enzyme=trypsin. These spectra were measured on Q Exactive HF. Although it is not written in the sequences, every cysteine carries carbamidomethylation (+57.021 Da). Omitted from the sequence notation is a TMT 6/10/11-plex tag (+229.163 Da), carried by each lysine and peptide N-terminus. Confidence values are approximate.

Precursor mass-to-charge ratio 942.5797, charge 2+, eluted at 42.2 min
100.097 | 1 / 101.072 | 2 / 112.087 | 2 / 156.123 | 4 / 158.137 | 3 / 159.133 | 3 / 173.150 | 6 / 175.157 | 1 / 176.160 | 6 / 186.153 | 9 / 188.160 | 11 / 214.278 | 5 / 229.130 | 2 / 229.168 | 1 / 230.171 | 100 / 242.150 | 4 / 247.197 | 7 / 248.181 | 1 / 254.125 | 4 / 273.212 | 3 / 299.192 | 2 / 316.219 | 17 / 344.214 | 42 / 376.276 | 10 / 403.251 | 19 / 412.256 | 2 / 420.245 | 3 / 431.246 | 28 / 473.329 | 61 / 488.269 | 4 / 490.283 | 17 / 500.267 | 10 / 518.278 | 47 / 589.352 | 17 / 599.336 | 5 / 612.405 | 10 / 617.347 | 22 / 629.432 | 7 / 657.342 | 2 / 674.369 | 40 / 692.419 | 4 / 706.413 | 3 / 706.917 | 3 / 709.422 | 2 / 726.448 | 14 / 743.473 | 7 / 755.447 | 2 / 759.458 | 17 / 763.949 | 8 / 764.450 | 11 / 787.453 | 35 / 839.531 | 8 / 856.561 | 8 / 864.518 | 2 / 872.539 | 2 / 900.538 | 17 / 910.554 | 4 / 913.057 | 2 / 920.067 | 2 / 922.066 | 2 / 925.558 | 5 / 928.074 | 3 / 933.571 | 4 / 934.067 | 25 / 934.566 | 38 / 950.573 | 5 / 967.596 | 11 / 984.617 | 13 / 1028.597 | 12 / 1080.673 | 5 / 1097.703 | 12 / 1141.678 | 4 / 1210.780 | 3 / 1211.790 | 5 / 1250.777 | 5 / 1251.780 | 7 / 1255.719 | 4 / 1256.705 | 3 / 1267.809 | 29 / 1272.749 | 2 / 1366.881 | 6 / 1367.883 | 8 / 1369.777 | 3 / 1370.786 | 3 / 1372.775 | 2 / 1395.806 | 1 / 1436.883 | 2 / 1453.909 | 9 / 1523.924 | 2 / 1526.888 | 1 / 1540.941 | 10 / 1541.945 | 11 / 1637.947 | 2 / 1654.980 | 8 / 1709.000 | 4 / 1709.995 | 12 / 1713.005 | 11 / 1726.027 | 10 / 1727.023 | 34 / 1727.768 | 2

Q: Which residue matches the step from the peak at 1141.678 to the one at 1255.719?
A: For a gap of 114.041, the match is asparagine (N), with residue mass 114.043.

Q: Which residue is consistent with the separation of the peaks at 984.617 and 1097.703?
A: Taking the difference yields 113.086, in agreement with leucine or isoleucine (L/I), residue mass 113.084.

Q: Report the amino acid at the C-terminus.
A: Lysine, i.e. K.

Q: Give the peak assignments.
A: 376.276 y1 +K, 473.329 y2 +P, 629.432 y3 +R, 743.473 y4 +N, 856.561 y5 +L, 984.617 y6 +Q, 1097.703 y7 +I, 1210.780 y8 +L, 1267.809 y9 +G, 1366.881 y10 +V, 1453.909 y11 +S, 1540.941 y12 +S, 344.214 b1 +N, 431.246 b2 +S, 518.278 b3 +S, 617.347 b4 +V, 674.369 b5 +G, 787.453 b6 +L, 900.538 b7 +I, 1028.597 b8 +Q, 1141.678 b9 +L, 1255.719 b10 +N, 706.413 b11++ +R, 612.405 y3-NH3, 726.448 y4-NH3, 839.531 y5-NH3, 967.596 y6-NH3, 1080.673 y7-NH3, 1250.777 y9-NH3, 1436.883 y11-NH3, 1523.924 y12-NH3, 500.267 b3-H2O, 599.336 b4-H2O, 657.342 b5-NH3, 316.219 a1, 403.251 a2, 490.283 a3, 589.352 a4, 759.458 a6, 872.539 a7, 933.571 precursor-H2O++, 934.067 precursor-NH3++, 242.150 internal IQ, 412.256 internal GLIQ, 101.072 imm(Q), 112.087 imm(R-NH3), 230.171 cleaved tag, 706.917 b11++ isotope, 934.566 precursor-NH3++ isotope, 1251.780 y9-NH3 isotope, 1367.883 y10 isotope, 1541.945 y12 isotope

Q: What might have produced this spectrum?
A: NSSVGLIQLNRPK (99%)

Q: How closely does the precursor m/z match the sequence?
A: The theoretical value, m/z 942.5752, yields a relative error of +4.8 ppm.